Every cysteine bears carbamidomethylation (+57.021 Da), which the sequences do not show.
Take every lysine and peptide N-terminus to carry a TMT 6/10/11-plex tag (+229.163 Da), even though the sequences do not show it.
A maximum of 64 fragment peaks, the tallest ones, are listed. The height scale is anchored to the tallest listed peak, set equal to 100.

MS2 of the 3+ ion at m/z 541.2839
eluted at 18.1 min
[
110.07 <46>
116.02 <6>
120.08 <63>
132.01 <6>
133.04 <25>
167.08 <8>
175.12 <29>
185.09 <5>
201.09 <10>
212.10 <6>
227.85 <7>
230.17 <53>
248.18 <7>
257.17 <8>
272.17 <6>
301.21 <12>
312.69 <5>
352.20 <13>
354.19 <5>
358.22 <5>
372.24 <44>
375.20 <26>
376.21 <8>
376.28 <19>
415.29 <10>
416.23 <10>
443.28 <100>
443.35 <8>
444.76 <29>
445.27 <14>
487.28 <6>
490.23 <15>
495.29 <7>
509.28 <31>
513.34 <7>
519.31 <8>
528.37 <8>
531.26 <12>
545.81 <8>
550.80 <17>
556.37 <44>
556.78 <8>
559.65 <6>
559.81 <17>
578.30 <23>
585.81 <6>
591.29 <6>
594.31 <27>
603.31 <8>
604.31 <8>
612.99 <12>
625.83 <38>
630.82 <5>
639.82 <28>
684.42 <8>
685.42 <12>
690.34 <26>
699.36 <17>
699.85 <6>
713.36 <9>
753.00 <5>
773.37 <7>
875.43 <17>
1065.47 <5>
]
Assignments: 175.12 = y1; 230.17 = whole tag; 301.21 = b1; 372.24 = b2; 375.20 = y3; 415.29 = a3; 443.28 = b3; 490.23 = y4; 528.37 = a4; 556.37 = b4; 603.31 = y5; 684.42 = b5; 690.34 = y6; 773.37 = y7-CH4SO
Top candidate: AAAIQTM[+15.9949]SLDAER
Match confidence: 0.99
Modified residues: oxidation on M7 | Error: -2.8 ppm | Intensity explained: 37% | Bond coverage: 10 of 12 | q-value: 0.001 | Organism: Homo sapiens | Measured neutral mass: 1620.830 Da

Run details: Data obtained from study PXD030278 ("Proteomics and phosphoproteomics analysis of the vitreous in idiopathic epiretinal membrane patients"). The sample was sourced from Homo sapiens. Conditions of this sample: material: vitreous humor. For digestion, trypsin was used. How were the spectra acquired? On Orbitrap Exploris 480, using HCD.